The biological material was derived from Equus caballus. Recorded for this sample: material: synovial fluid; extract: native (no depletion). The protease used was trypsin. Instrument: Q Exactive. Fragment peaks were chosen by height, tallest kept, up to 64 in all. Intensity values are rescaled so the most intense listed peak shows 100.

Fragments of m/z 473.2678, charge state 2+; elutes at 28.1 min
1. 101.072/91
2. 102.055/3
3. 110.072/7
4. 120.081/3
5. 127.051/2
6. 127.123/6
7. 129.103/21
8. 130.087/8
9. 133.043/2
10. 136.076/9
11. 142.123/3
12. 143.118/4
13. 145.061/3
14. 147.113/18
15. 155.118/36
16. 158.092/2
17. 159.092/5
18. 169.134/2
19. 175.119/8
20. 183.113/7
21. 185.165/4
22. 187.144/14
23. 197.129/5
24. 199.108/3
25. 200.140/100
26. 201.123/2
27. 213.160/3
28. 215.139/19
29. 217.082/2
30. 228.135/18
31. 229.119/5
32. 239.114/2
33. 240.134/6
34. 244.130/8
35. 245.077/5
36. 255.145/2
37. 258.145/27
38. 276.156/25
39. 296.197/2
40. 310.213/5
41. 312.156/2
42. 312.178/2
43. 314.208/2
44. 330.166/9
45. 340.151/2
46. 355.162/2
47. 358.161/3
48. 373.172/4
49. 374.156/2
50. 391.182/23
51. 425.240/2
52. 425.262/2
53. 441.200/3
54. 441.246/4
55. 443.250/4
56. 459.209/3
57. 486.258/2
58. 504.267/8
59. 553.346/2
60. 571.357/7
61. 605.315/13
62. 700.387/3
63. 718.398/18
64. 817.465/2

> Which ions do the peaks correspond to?
y1 147.113; y2 276.156; y3 391.182; y4 504.267; y5 605.315; y6 718.398; y7 817.465; b2 228.135; y1-18 129.103; y1-17 130.087; y2-18 258.145; y3-18 373.172; y3-17 374.156; y4-18 486.258; y6-18 700.387; a1 101.072; a2 200.140; internal VL-28 185.165; internal LT-28 187.144; internal LT-18 197.129; internal ID-28 201.123; internal VL 213.160; internal LT 215.139; internal DE-28 217.082; internal ID 229.119; internal DE 245.077; internal VLT-18 296.197; internal TID-18 312.156; internal VLT 314.208; internal TID 330.166; internal IDE-18 340.151; internal IDE 358.161; internal LTID 443.250; internal TIDE 459.209; imm. E 102.055

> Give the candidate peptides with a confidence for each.
1. (+57.02)-AVLTIDEK - 85%

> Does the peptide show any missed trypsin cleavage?
No missed cleavages.

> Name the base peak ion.
The signal at m/z 200.140 corresponds to a2, namely the first 2 residues (AV), charge 1+, minus CO.

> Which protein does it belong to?
Alpha-1-antiproteinase 2 (P38029), residues 363 to 370 (shared; other genes: 14).